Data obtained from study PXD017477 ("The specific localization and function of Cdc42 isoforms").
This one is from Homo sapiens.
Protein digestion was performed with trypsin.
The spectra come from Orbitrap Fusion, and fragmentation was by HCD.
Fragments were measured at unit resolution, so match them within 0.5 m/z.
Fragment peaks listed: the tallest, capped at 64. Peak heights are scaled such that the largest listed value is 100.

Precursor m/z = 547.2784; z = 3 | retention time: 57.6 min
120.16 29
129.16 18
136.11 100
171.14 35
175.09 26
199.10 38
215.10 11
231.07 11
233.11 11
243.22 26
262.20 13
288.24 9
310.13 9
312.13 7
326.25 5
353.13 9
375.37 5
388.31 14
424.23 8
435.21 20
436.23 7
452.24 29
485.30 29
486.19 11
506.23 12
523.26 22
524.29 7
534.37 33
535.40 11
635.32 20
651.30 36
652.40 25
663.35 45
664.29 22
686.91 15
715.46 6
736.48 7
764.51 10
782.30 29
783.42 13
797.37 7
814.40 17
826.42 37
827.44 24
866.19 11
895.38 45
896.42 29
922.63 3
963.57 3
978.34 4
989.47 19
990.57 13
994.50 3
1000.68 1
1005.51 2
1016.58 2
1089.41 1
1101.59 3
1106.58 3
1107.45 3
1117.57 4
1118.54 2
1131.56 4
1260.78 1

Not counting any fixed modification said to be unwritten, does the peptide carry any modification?
No modifications to list.

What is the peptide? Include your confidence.
HSQVAQYYEVFLR
P(correct): 0.99

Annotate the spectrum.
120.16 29 imm F
129.16 18 unknown
136.11 100 imm Y
171.14 35 unknown
175.09 26 y1
199.10 38 unknown
215.10 11 unknown
231.07 11 unknown
233.11 11 unknown
243.22 26 unknown
262.20 13 b5++
288.24 9 y2
310.13 9 unknown
312.13 7 unknown
326.25 5 b6++
353.13 9 b3
375.37 5 unknown
388.31 14 unknown
424.23 8 a4
435.21 20 y3
436.23 7 y3 13C
452.24 29 b4
485.30 29 unknown
486.19 11 unknown
506.23 12 b5-NH3
523.26 22 b5
524.29 7 b5 13C
534.37 33 y4
535.40 11 y4 13C
635.32 20 y10-H2O++
651.30 36 b6
652.40 25 unknown
663.35 45 y5
664.29 22 y5 13C
686.91 15 unknown
715.46 6 unknown
736.48 7 unknown
764.51 10 unknown
782.30 29 unknown
783.42 13 unknown
797.37 7 b7-NH3
814.40 17 b7
826.42 37 y6
827.44 24 y6 13C
866.19 11 unknown
895.38 45 unknown
896.42 29 unknown
922.63 3 unknown
963.57 3 unknown
978.34 4 unknown
989.47 19 y7
990.57 13 y7 13C
994.50 3 unknown
1000.68 1 unknown
1005.51 2 unknown
1016.58 2 unknown
1089.41 1 b9-NH3
1101.59 3 unknown
1106.58 3 b9
1107.45 3 b9 13C
1117.57 4 y8
1118.54 2 y8 13C
1131.56 4 unknown
1260.78 1 unknown